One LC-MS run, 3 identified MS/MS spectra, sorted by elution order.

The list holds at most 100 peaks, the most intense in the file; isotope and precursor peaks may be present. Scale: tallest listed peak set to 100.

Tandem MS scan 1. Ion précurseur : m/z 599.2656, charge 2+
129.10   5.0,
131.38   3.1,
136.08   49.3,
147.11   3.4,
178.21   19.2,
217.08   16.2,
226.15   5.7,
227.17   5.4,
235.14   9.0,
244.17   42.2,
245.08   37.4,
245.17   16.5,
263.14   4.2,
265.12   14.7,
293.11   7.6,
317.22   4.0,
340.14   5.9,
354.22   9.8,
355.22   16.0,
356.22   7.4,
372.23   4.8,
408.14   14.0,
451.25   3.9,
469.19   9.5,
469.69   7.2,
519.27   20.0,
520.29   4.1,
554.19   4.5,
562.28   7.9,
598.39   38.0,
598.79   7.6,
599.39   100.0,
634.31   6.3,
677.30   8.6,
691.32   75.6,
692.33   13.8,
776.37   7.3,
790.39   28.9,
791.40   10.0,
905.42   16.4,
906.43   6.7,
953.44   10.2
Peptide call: DEYVGDAAMAR
Est. probability: 0.99
Next best: none
Elemental formula: C49H76N14O19S
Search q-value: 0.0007
Observed mass: 1196.517 Da
Residues whose order the peaks leave open: D1-E2, A7-R11
Interpreted peaks:
- 519.27: y5+
- 634.31: y6+
- 691.32: y7+
- 790.39: y8+
- 245.08: b2+
- 408.14: b3+
- 217.08: a2+
- 263.14: int. YV
- 265.12: int. EY-CO
- 293.11: int. EY
- 136.08: imm Y
- 692.33: y7+ isotope

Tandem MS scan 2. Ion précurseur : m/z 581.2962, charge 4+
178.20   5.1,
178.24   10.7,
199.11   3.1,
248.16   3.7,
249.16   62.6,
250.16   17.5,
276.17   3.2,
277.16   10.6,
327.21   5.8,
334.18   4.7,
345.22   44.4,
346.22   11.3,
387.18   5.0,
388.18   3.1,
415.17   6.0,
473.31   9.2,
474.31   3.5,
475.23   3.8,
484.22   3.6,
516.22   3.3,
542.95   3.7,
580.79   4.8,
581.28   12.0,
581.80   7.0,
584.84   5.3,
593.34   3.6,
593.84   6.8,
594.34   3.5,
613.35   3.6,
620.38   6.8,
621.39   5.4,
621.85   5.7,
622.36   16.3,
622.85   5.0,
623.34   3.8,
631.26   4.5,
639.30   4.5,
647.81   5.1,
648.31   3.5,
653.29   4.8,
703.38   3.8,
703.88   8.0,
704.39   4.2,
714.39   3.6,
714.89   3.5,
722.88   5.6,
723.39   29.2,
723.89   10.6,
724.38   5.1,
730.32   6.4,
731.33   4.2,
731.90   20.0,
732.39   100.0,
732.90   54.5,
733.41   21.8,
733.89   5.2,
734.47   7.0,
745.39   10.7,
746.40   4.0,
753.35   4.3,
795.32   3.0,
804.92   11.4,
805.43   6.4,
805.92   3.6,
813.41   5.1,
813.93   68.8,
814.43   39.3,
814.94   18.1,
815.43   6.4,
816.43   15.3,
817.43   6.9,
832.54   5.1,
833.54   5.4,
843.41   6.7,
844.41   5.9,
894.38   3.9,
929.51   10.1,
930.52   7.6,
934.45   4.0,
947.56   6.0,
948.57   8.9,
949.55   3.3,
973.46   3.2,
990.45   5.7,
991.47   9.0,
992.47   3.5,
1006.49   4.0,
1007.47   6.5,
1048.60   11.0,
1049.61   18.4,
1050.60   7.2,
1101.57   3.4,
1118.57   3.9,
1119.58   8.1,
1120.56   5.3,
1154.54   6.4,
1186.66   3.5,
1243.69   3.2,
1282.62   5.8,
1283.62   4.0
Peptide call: HHNTYVTNVNNVLAGENGGALK
Est. probability: 0.90
Next best: none
Elemental formula: C99H156N32O33
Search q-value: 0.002
Observed mass: 2321.156 Da
Residues whose order the peaks leave open: H1-Y5, V6-N8, V9-N11, G15-K22
Interpreted peaks:
- 745.39: y8+
- 816.43: y9+
- 929.51: y10+
- 653.29: b5+
- 484.22: b8++
- 647.81: b11++
- 475.23: b8-H2O++
- 639.30: b11-NH3++
- 648.31: b11++ isotope
- 817.43: y9+ isotope
- 930.52: y10+ isotope
Another precursor seems to contribute: LYGYGHTDVLFKPTK, charge 3, m/z 580.31; its peaks: y2+ 248.16, b2+ 277.16, b3+ 334.18, y3+ 345.22, y4+ 473.31, y5+ 620.38, y8+ 947.56, y9+ 1048.60

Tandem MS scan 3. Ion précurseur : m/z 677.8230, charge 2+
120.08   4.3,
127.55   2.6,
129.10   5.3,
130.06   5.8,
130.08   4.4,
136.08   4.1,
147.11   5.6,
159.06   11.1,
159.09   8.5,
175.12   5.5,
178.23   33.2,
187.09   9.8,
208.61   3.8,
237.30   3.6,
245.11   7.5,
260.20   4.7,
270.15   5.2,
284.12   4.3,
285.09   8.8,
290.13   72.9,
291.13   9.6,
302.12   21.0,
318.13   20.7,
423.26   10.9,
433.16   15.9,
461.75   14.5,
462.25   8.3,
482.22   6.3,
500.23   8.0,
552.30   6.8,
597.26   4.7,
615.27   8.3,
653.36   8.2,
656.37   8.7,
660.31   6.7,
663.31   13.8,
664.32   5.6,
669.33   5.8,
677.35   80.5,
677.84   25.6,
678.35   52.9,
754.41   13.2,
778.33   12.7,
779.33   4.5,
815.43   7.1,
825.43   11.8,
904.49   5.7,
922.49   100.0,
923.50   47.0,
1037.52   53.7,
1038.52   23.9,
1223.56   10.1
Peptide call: MWDPATTEYIK
Est. probability: 0.99
Next best: none
Elemental formula: C62H91N13O19S
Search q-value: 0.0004
Observed mass: 1353.631 Da
Residues whose order the peaks leave open: M1-W2
Interpreted peaks:
- 147.11: y1+
- 260.20: y2+
- 423.26: y3+
- 552.30: y4+
- 653.36: y5+
- 754.41: y6+
- 825.43: y7+
- 922.49: y8+
- 461.75: y8++
- 1037.52: y9+
- 318.13: b2+
- 433.16: b3+
- 129.10: y1-H2O+
- 130.08: y1-NH3+
- 904.49: y8-H2O+
- 290.13: a2+
- 270.15: int. PAT
- 302.12: int. WD
- 500.23: int. PATTE
- 136.08: imm Y
- 159.09: imm W
- 291.13: a2+ isotope
- 923.50: y8+ isotope
- 1038.52: y9+ isotope

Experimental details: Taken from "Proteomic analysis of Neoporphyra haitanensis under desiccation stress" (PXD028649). Taxonomy: Pyropia haitanensis. The sample: material: thalli; treatment: desiccation to 5% relative water content. The proteins had been digested by trypsin. Spectra were acquired by HCD fragmentation; the instrument was Orbitrap Fusion Lumos.